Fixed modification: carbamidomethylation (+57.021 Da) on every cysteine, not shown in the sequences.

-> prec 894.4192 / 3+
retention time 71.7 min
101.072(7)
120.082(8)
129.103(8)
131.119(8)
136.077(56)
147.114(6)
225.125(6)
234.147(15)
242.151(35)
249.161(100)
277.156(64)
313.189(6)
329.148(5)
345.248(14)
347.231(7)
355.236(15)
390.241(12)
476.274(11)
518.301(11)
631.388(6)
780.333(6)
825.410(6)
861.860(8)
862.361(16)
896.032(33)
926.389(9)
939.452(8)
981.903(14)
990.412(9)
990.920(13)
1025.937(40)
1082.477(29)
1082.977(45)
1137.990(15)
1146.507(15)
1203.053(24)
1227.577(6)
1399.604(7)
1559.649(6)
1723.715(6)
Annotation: 147.11 -> y_1 +K, 234.15 -> y_2 +S, 347.23 -> y_3 +L, 476.27 -> y_4 +E, 825.41 -> y_7 +SFD, 939.45 -> y_8 +N, 1227.58 -> y_10 +CK, 1559.65 -> y_13 +CGD, 780.33 -> y_13++, 861.86 -> y_14++ +Y, 926.39 -> y_15++ +E, 990.41 -> y_16++ +Q, 1025.94 -> y_17++ +A, 1082.48 -> y_18++ +L, 1146.51 -> y_19++ +Q, 1203.05 -> y_20++ +L, 277.16 -> b_2 +YI, 390.24 -> b_3 +L, 518.30 -> b_4 +Q, 631.39 -> b_5 +L, 129.10 -> y_1-H2O, 981.90 -> y_16-NH3++, 1137.99 -> y_19-NH3++, 249.16 -> a_2, 242.15 -> LQ internal, 313.19 -> QLA internal, 329.15 -> AQE internal, 355.24 -> ILQ internal, 101.07 -> imm(Q), 120.08 -> imm(F), 136.08 -> imm(Y), 990.92 -> y_16++ M+1, 1082.98 -> y_18++ M+1
Top candidate: YILQLAQEYCGDCKNSFDELSK [99%]
Calculated monoisotopic mass: 2680.2149 Da
Mass error: +7.8 ppm
Intensity explained: 88%
Bond coverage: 15 of 21
Measured neutral mass: 2680.236 Da

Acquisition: Species sampled: Homo sapiens. Sample details: extract: whole proteome; method: triplex SILAC (light/medium/heavy), basic reversed-phase fractionation, Q Exactive; silac mix: light DMSO, medium lenalidomide 1 uM, heavy lenalidomide 10 uM; fraction: 16. Digestion enzyme: trypsin. Spectra were acquired by HCD fragmentation.